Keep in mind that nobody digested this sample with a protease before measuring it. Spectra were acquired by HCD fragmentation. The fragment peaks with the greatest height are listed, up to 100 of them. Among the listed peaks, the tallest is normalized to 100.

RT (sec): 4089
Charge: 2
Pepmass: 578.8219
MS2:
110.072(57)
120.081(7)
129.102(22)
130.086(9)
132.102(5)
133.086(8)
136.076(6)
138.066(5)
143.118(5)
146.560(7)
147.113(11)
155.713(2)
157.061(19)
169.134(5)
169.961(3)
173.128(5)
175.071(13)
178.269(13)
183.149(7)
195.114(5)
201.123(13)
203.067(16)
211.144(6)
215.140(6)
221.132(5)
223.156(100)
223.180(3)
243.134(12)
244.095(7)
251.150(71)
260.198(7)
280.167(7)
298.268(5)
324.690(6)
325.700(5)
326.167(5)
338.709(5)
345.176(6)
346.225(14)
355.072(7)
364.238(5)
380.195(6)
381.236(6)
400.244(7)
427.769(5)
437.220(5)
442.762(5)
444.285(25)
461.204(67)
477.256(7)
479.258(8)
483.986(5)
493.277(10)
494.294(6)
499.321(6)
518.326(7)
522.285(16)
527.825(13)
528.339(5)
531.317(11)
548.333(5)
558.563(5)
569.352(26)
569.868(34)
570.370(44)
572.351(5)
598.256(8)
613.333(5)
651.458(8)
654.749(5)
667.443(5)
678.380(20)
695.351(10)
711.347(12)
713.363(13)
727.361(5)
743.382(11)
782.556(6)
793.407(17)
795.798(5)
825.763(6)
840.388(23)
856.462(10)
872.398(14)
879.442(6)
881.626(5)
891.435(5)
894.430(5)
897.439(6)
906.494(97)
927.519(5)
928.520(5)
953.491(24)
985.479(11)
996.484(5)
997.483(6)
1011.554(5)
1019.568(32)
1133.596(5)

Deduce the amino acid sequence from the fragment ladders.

With a charge of 2+, the precursor at m/z 578.8219 amounts to 1155.629 Da as a neutral molecule.

y series, C-terminal end first, starting from the mass of water plus a proton (19.018):
y1 147.113: +128.095 = K
y2 260.198: +113.085 = L/I
y4 444.285: +184.087 = a gap that could be P + S
y5 531.317: +87.032 = S
y6 678.380: +147.063 = F
y7 793.407: +115.027 = D
y8 906.494: +113.087 = L/I
y9 1019.568: +113.074 = L/I
Between the last y ion and the whole peptide (MH+): 137.07 = H

b series, N-terminal end first, starting from the mass of a proton (1.007):
b2 251.150: +250.143 = a gap that could be H + L/I
b3 364.238: +113.088 = L/I
b4 479.258: +115.020 = D
b6 713.363: +234.105 = a gap that could be A + Y, or F + S, or H + P
b8 897.439: +184.076 = a gap that could be P + S
Remainder from the last b ion to MH+ minus water: 241.19 = a gap that could be K + L/I

Reading, N- to C-terminus: HLLDFS[184.076 Da]LK (unresolved stretches are given as masses). L stands for leucine or isoleucine, which have the same mass.

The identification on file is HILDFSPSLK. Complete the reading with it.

- PS: calculated 184.085, observed 184.076
Calculated mass 1155.629 Da; observed 1155.629 Da.

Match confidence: 0.99
Marked peaks: 110.072 is immonium H | 120.081 is immonium F | 129.102 is y1-H2O | 130.086 is y1-NH3 | 147.113 is y1 | 173.128 is SL-CO internal | 201.123 is SL internal | 223.156 is a2 | 251.150 is b2 | 260.198 is y2 | 346.225 is b3-H2O | 364.238 is b3 | 444.285 is y4 | 479.258 is b4 | 531.317 is y5 | 678.380 is y6 | 695.351 is b6-H2O | 713.363 is b6 | 793.407 is y7 | 879.442 is b8-H2O | 897.439 is b8 | 906.494 is y8 | 1019.568 is y9